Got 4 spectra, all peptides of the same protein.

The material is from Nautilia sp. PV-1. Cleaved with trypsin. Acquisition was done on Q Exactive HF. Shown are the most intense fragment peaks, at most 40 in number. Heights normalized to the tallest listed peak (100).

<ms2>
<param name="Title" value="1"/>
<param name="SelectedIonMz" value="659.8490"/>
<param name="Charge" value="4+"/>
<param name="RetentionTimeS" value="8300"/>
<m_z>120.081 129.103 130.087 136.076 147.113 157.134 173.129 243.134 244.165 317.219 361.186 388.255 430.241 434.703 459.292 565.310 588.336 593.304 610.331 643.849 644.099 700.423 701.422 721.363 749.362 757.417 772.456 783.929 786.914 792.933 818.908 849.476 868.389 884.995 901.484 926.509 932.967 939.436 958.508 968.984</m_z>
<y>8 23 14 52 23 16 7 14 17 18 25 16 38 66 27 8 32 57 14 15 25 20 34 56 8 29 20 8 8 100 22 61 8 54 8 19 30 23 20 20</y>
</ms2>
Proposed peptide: RTTAYQM(ox)AIAIRDEVEALEAAGIK
Certainty: very high, 99%
Annotation:
  129.103 y1-H2O+
  130.087 y1-NH3+
  136.076 immonium Y
  147.113 y1+
  243.134 LE internal
  317.219 y3+
  361.186 b6++
  388.255 y4+
  430.241 b4+
  434.703 b7++
  459.292 y5+
  565.310 y11++
  588.336 y6+
  593.304 b5+
  643.849 prec-CH4SO++++
  644.099 prec-CH4SO++++ M+1
  701.422 y7+
  721.363 b6+
  757.417 y14++
  772.456 y8+
  783.929 y15-H2O++
  792.933 y15++
  818.908 b14++
  849.476 y16++
  884.995 y17++
  926.509 y18-CH4SO++
  932.967 b16++
  939.436 b8+
  958.508 y18++

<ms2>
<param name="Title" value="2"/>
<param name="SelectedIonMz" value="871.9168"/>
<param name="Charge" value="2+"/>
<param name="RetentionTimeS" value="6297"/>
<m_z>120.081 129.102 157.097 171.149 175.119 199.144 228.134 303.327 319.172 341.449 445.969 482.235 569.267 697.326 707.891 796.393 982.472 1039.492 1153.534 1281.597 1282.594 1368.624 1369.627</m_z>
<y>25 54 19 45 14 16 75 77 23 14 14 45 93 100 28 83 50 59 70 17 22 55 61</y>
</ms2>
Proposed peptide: GVAFSQNGWVQSYGSR
Certainty: very high, 99%
Annotation:
  120.081 immonium F
  129.102 a2+
  157.097 b2+
  175.119 y1+
  228.134 b3+
  319.172 y3+
  482.235 y4+
  569.267 y5+
  697.326 y6+
  796.393 y7+
  982.472 y8+
  1039.492 y9+
  1153.534 y10+
  1281.597 y11+
  1282.594 y11+ M+1
  1368.624 y12+
  1369.627 y12+ M+1

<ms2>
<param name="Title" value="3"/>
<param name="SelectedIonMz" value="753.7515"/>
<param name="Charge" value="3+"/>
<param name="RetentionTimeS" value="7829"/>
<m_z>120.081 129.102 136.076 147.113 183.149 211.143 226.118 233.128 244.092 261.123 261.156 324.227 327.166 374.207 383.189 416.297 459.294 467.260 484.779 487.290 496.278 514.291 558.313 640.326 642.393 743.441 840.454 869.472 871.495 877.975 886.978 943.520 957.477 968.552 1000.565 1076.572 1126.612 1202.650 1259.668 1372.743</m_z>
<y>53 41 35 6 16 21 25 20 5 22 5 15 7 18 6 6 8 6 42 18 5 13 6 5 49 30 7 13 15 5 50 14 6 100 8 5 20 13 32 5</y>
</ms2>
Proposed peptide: YPILPTTTIGSFPQTPELRK
Certainty: very high, 99%
Annotation:
  120.081 immonium F
  129.102 y1-H2O+
  136.076 immonium Y
  147.113 y1+
  183.149 PI-CO internal
  211.143 PI internal
  226.118 PQ internal
  233.128 a2+
  261.123 b2+
  324.227 PIL internal
  327.166 PQT internal
  374.207 b3+
  416.297 y3+
  459.294 a4+
  484.779 y8++
  487.290 b4+
  558.313 y9++
  642.393 y5+
  743.441 y6+
  869.472 b8-H2O+
  871.495 y7+
  877.975 y16-H2O++
  886.978 y16++
  943.520 y17++
  968.552 y8+
  1000.565 b9+
  1126.612 b11-H2O+
  1202.650 y10+
  1259.668 y11+
  1372.743 y12+

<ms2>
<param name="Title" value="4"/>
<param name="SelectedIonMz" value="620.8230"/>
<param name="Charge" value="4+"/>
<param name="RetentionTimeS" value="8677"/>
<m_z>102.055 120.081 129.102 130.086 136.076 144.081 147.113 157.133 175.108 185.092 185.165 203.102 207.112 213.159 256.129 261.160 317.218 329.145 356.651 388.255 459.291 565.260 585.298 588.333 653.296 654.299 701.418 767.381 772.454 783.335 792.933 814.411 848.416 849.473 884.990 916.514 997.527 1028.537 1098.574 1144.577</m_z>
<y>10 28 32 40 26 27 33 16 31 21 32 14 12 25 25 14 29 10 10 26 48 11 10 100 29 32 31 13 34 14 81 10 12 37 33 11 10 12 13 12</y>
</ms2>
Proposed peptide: TTAYQM(ox)AIAIRDEVEALEAAGIK
Certainty: very high, 99%
Annotation:
  102.055 immonium E
  129.102 y1-H2O+
  130.086 y1-NH3+
  136.076 immonium Y
  147.113 y1+
  175.108 a2+
  185.092 b2-H2O+
  203.102 b2+
  256.129 b3-H2O+
  317.218 y3+
  329.145 EAAG internal
  388.255 y4+
  459.291 y5+
  565.260 b5+
  588.333 y6+
  701.418 y7+
  772.454 y8+
  783.335 b7+
  792.933 y15++
  849.473 y16++
  884.990 y17++

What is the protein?
5-methyltetrahydropteroyltriglutamate--homocysteine methyltransferase (metE, B9L8D5, Nautilia profundicola).

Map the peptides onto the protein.
YPILPTTTIGSFPQTPELRK (419-438), GVAFSQNGWVQSYGSR (496-511), RTTAYQMAIAIRDEVEALEAAGIK (567-590), TTAYQMAIAIRDEVEALEAAGIK (568-590).

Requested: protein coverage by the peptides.
8% coverage, from 60 of 751 residues.